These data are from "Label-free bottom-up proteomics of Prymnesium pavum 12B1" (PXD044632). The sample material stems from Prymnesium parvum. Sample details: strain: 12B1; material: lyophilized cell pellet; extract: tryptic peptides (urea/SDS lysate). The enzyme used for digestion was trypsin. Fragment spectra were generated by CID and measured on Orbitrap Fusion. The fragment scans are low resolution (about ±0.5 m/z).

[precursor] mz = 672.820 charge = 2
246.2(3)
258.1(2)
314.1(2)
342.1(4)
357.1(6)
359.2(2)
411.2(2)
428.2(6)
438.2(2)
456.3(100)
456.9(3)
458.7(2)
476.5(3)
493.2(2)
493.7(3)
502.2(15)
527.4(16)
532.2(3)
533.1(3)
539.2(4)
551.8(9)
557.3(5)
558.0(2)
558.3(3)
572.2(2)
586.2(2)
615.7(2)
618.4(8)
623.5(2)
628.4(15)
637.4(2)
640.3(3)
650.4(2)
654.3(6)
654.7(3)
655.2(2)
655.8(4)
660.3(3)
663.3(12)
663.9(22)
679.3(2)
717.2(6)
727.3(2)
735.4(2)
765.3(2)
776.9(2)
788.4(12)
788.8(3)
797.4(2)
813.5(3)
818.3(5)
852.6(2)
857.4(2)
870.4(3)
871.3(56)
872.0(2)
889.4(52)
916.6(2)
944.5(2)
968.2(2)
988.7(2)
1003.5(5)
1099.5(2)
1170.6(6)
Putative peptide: C[Pyro-carbamidomethyl]VVSQC[Carbamidomethyl]TAPLAR
Posterior probability: 75%
Precursor neutral mass: 1343.625 Da
Peak assignments: y2 (246.2), y3 (359.2), y4 (456.3), y5 (527.4), y6 (628.4), y7 (788.4), y8++ (458.7), y9 (1003.5), y9++ (502.2), y10++ (551.8), b3 (342.1), b5 (557.3), b6 (717.2), b7 (818.3), b8 (889.4), b10 (1099.5), b11 (1170.6), b4-H2O (411.2), b5-H2O (539.2), b8-H2O (871.3), a3 (314.1), precursor-H2O++ (663.9)